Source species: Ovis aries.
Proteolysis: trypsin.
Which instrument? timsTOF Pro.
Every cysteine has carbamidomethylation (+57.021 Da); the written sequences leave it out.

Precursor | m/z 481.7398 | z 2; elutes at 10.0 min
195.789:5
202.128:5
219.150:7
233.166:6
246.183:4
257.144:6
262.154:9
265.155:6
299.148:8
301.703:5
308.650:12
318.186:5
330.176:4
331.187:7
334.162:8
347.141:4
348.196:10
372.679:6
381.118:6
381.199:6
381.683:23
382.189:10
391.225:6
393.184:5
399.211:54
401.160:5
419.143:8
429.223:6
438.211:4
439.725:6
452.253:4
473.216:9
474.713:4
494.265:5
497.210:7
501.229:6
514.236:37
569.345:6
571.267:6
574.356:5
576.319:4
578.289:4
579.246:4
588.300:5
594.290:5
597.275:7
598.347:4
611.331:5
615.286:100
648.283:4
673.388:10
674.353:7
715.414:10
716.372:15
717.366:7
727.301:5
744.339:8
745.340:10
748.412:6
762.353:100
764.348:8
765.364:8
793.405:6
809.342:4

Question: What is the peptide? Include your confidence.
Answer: SLFTDHSR
Probability: 99%

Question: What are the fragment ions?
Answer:
* 262.15 = y2
* 399.21 = y3
* 514.24 = y4
* 615.29 = y5
* 762.35 = y6
* 381.68 = y6++
* 348.20 = b3
* 381.20 = y3-H2O
* 382.19 = y3-NH3
* 497.21 = y4-NH3
* 597.28 = y5-H2O
* 744.34 = y6-H2O
* 745.34 = y6-NH3
* 372.68 = y6-H2O++
* 429.22 = y7-H2O++
* 330.18 = b3-H2O
* 473.22 = p-NH3++

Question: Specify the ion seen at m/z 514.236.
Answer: The peak at m/z 514.236 is assigned to y4, which represents the last 4 residues (DHSR), charge 1+.

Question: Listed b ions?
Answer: b3.

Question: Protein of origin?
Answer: Histamine N-methyltransferase (HNMT, A0AC11D947), residues 77 to 84; it is shared, with other genes numbering 1.